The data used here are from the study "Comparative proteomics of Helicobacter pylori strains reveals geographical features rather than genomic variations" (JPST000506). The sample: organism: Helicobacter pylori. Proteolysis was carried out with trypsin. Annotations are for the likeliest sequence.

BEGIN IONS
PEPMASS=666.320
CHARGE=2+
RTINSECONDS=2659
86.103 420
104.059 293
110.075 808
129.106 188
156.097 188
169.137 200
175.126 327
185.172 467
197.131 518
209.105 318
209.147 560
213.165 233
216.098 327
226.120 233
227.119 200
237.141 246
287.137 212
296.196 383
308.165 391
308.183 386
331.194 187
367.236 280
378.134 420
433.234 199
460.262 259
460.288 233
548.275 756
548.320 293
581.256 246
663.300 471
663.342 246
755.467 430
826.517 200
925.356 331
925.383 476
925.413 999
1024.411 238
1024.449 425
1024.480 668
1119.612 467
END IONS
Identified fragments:
- y4, 548.275
- y5 +D, 663.300
- y7 +FD, 925.413
- y8 +V, 1024.480
- y9++ +H, 581.256
- b3 +VAH, 308.165
- y2-NH3, 287.137
Assignment: VAHVFDDMLER
Confidence: near certain
Competing matches: none
Modifications: none; Formula: C58H90N16O18S; Bonds covered: 5 of 10; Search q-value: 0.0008